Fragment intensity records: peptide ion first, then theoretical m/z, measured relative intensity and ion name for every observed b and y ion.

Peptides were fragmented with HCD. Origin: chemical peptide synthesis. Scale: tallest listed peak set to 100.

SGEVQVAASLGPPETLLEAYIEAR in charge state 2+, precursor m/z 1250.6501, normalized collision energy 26
175.119(3) "y1"
246.156(3) "y2"
373.172(4) "b4"
375.199(3) "y3"
488.283(4) "y4"
501.230(12) "b5"
600.299(20) "b6"
651.346(3) "y5"
671.336(17) "b7"
722.383(3) "y6"
742.373(26) "b8"
751.398(4) "y13²⁺"
829.405(12) "b9"
851.426(3) "y7"
942.489(4) "b10"
964.510(5) "y8"
999.511(20) "b11"
1000.539(4) "y19²⁺"
1501.790(95) "y13"
1558.811(100) "y14"
1671.895(18) "y15"
1758.927(29) "y16"
1829.964(11) "y17"
1901.001(18) "y18"

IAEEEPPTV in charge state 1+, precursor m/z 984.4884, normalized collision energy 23
316.187(2) "y3"
413.239(100) "y4"
542.282(3) "y5"
572.256(4) "b5"
669.309(7) "b6"
867.409(5) "b8"

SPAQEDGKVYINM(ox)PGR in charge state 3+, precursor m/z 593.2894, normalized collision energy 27
185.092(33) "b2"
256.129(23) "b3"
295.639(5) "y5²⁺"
329.193(28) "y3"
352.181(5) "y6²⁺"
384.188(18) "b4"
407.190(5) "b8²⁺"
433.713(8) "y7²⁺"
456.725(10) "b9²⁺"
476.229(13) "y4"
483.247(3) "y8²⁺"
513.230(10) "b5"
538.256(10) "b10²⁺"
575.805(23) "y10²⁺"
590.271(62) "y5"
594.798(5) "b11²⁺"
628.257(10) "b6"
633.319(26) "y11²⁺"
685.279(5) "b7"
697.840(56) "y12²⁺"
703.356(38) "y6"
761.870(51) "y13²⁺"
797.388(100) "y14²⁺"
813.374(15) "b8"
845.914(5) "y15²⁺"
866.419(51) "y7"
912.442(10) "b9"
965.487(18) "y8"
1075.505(8) "b10"

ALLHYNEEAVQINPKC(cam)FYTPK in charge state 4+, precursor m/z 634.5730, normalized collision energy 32
147.113(11) "y1"
185.128(18) "b2"
244.166(100) "y2"
345.213(18) "y3"
356.692(2) "b6²⁺"
421.214(14) "b7²⁺"
435.271(21) "b4"
472.239(8) "y7²⁺"
485.735(13) "b8²⁺"
498.931(2) "y12³⁺"
508.277(6) "y4"
520.765(38) "y8²⁺"
521.254(23) "b9²⁺"
577.787(22) "y9²⁺"
598.335(18) "b5"
634.329(39) "y10²⁺"
634.817(26) "b11²⁺"
655.345(8) "y5"
691.359(1) "b12²⁺"
698.358(56) "y11²⁺"
712.378(32) "b6"
746.693(7) "y18³⁺"
747.892(48) "y12²⁺"
748.381(39) "b13²⁺"
783.411(51) "y13²⁺"
815.376(20) "y6"
841.420(56) "b7"
847.932(9) "y14²⁺"
943.471(7) "y7"
969.475(2) "y16²⁺"
970.463(36) "b8"
1040.523(51) "y8"
1041.500(59) "b9"
1051.007(6) "y17²⁺"
1140.568(3) "b10"
1154.566(25) "y9"
1267.650(11) "y10"
1268.627(8) "b11"
1395.709(3) "y11"

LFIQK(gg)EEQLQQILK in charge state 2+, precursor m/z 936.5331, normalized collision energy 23
147.113(12) "y1"
260.197(27) "y2"
261.160(22) "b2"
373.281(20) "y3"
374.244(13) "b3"
501.340(22) "y4"
502.302(11) "b4"
629.398(27) "y5"
742.482(19) "y6"
744.440(30) "b5"
749.915(55) "y11²⁺"
750.396(27) "b11²⁺"
806.457(100) "y12²⁺"
806.938(62) "b12²⁺"
863.480(21) "b13²⁺"
870.541(17) "y7"
873.483(12) "b6"
879.991(30) "y13²⁺"
999.583(31) "y8"
1002.525(17) "b7"
1128.626(53) "y9"
1130.584(11) "b8"
1243.668(17) "b9"
1370.764(26) "y10"
1371.727(29) "b10"
1499.785(12) "b11"
1612.869(15) "b12"

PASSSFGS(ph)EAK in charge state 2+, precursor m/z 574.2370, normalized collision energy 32
147.113(25) "y1"
169.097(100) "b2"
218.150(31) "y2"
256.129(34) "b3"
343.161(7) "b4"
347.193(6) "y3"
430.193(5) "b5"
490.192(3) "y9²⁺"
514.191(2) "y4"
571.212(2) "y5"
577.262(5) "b6"
718.281(5) "y6"
805.313(8) "y7"
892.345(9) "y8"
979.377(31) "y9"
1050.414(16) "y10"

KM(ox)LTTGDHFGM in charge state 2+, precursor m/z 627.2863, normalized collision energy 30
150.058(11) "y1"
207.080(11) "y2"
276.138(16) "b2"
354.148(19) "y3"
389.222(7) "b3"
450.716(100) "b8²⁺"
490.269(4) "b4"
491.207(17) "y4"
524.250(30) "b9²⁺"
552.761(28) "b10²⁺"
591.317(4) "b5"
606.234(4) "y5"
648.339(2) "b6"
663.255(13) "y6"
763.365(37) "b7"
764.303(21) "y7"
865.351(32) "y8"
900.424(28) "b8"
978.435(45) "y9"
1125.470(21) "y10"

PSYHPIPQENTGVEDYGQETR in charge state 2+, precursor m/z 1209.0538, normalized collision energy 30
276.167(17) "y2"
348.155(12) "b3"
485.214(92) "b4"
582.267(33) "b5"
695.351(100) "b6"
753.353(67) "y6"
861.882(33) "y15²⁺"
997.422(4) "y8"
1035.480(12) "y18²⁺"
1153.512(8) "y10"
1254.560(4) "y11"
1368.603(4) "y12"
1722.757(54) "y15"
1932.893(17) "y17"

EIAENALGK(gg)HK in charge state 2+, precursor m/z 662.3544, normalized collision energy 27
147.113(9) "y1"
243.134(28) "b2"
284.172(19) "y2"
314.171(11) "b3"
441.251(10) "y7²⁺"
443.214(8) "b4"
505.773(18) "y8²⁺"
526.310(9) "y3"
541.291(100) "y9²⁺"
557.257(4) "b5"
583.331(57) "y4"
589.302(5) "b10²⁺"
597.833(14) "y10²⁺"
628.294(13) "b6"
696.415(43) "y5"
741.378(3) "b7"
767.452(32) "y6"
798.399(3) "b8"
881.495(54) "y7"
1010.538(35) "y8"
1040.537(4) "b9"
1081.575(67) "y9"
1177.596(6) "b10"

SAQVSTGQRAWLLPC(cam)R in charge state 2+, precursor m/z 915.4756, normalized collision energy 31
175.119(1) "y1"
432.202(2) "y3"
915.487(100) "y7"
1398.749(2) "b13"

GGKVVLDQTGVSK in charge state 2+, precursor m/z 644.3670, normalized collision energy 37
115.050(3) "b2"
147.113(12) "y1"
234.145(39) "y2"
243.145(45) "b3"
333.213(9) "y3"
342.214(100) "b4"
390.235(29) "y4"
441.282(21) "b5"
491.282(27) "y5"
554.366(8) "b6"
587.346(1) "y11²⁺"
619.341(19) "y6"
669.393(2) "b7"
734.368(35) "y7"
797.452(1) "b8"
847.452(46) "y8"
946.520(64) "y9"
955.521(3) "b10"
1045.589(24) "y10"
1054.589(2) "b11"

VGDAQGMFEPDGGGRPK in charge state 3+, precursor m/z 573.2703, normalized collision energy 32
147.113(8) "y1"
157.097(10) "b2"
244.166(9) "y2"
257.658(1) "y5²⁺"
272.124(21) "b3"
286.169(8) "y6²⁺"
343.161(6) "b4"
343.683(2) "y7²⁺"
392.209(72) "y8²⁺"
456.730(2) "y9²⁺"
457.288(3) "y4"
471.220(5) "b5"
514.310(6) "y5"
528.241(6) "b6"
530.265(4) "y10²⁺"
571.331(60) "y6"
595.785(3) "y11²⁺"
624.296(16) "y12²⁺"
659.282(10) "b7"
686.358(37) "y7"
688.325(6) "y13²⁺"
723.843(7) "y14²⁺"
781.357(6) "y15²⁺"
783.411(100) "y8"
806.350(5) "b8"
809.868(21) "y16²⁺"
912.453(12) "y9"
935.393(4) "b9"
1059.522(12) "y10"
1190.562(2) "y11"
1247.584(6) "y12"